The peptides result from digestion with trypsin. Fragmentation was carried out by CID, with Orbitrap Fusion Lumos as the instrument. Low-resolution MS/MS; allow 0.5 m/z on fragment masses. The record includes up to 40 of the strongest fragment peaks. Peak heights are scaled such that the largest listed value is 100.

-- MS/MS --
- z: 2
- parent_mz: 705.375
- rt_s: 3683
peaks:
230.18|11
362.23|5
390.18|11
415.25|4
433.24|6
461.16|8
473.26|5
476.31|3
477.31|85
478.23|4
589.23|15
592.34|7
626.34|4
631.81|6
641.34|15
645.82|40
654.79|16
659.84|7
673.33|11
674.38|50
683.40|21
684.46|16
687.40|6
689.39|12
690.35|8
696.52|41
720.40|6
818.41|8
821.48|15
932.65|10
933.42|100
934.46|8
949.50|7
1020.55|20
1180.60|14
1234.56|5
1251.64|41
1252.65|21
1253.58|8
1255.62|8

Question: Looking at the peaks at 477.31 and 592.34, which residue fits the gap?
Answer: The gap comes to 115.03. The residue that fits is aspartate (D), residue mass 115.03.

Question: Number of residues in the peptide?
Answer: It has 8 residues.

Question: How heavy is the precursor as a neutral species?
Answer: 1408.735 Da, calculated as (m/z − 1.00728) × 2.

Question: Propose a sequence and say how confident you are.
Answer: {"[TMT6plex]-C[Carbamidomethyl]AQTQDK[TMT6plex]T": "very high"}

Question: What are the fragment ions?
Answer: y2 +K[TMT6plex]T = 477.31, y3 +D = 592.34, y4 +Q = 720.40, y5 +T = 821.48, y6 +Q = 949.50, y7 +A = 1020.55, b1 +[TMT6plex]-C[Carbamidomethyl] = 390.18, b2 +A = 461.16, b3 +Q = 589.23, b4 +T = 690.35, b5 +Q = 818.41, b6 +D = 933.42, b7++ +K[TMT6plex] = 645.82, b4-NH3 = 673.33, a1 = 362.23, a2 = 433.24, precursor-H2O++ = 696.52, y2 M+1 = 478.23, b6 M+1 = 934.46

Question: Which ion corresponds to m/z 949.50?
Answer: The peak at m/z 949.50 belongs to y6, i.e. the last 6 residues (QTQDKT), charge 1+.